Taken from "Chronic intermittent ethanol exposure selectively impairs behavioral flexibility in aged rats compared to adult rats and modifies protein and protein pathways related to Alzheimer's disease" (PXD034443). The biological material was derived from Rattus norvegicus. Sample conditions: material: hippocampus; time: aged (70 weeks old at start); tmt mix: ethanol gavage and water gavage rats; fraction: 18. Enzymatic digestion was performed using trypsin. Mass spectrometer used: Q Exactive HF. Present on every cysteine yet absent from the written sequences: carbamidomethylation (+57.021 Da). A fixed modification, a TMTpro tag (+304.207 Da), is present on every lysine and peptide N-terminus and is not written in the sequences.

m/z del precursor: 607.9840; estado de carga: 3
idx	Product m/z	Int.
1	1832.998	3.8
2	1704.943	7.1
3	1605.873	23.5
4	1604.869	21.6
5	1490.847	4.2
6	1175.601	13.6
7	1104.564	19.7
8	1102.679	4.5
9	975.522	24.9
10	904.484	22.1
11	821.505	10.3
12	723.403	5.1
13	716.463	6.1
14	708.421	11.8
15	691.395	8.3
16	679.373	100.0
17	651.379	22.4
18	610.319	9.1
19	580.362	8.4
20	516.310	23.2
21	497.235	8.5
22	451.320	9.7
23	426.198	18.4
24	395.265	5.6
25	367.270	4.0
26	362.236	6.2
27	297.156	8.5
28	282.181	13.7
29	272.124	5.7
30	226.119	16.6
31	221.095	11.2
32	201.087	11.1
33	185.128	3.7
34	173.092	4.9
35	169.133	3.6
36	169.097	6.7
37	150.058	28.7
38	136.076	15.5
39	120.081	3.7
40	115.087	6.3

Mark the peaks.
150.058 [y1], 221.095 [y2], 362.236 [b1], 516.310 [b3], 679.373 [b4], 904.484 [b6], 975.522 [b7], 1104.564 [b8], 1175.601 [b9], 651.379 [a4], 173.092 [int AE-CO], 185.128 [int AL], 201.087 [int AE], 226.119 [int PQ], 272.124 [int AEA], 297.156 [int PQA], 426.198 [int PQAE], 497.235 [int PQAEA], 610.319 [int PQAEAL], 136.076 [Y immonium]

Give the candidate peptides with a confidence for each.
GPGYPQAEALLAEAM (prob. 99%)

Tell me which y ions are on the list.
y1 and y2.

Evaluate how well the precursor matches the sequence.
We calculate m/z 607.9841, so the error is -0.1 ppm.

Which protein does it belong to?
Endophilin-A1 (Sh3gl2, O35179), residues 83 to 97.

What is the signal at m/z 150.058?
What appears at m/z 150.058 is y1, namely the last residue (M), charge 1+.